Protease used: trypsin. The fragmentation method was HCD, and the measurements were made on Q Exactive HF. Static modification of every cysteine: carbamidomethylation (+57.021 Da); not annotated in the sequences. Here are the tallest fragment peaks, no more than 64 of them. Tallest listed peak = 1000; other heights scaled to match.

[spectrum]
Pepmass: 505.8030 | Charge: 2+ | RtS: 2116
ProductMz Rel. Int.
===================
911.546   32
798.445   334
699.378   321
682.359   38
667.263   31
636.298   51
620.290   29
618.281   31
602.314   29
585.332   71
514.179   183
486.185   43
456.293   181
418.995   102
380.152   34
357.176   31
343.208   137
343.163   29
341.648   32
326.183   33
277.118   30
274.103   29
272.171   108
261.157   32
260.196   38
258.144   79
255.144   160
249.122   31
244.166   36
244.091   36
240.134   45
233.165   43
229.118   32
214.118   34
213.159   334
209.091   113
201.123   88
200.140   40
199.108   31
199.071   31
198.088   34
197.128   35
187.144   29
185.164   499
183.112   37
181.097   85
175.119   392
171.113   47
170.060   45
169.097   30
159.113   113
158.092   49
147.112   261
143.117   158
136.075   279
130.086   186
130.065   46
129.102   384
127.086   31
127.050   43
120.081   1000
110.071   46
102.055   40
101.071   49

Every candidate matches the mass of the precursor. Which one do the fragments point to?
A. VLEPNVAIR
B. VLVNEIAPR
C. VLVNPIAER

VLVNEIAPR, candidate B.

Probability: 99%
Fragment matches: immonium E 102.055, y1-NH3 158.092, y1 175.119, a2 185.164, b2 213.159, y2-NH3 255.144, y2 272.171, y3-NH3 326.183, int. VNE 343.163, y3 343.208, int. NEI 357.176, y4 456.293, y5 585.332, y6 699.378, y7 798.445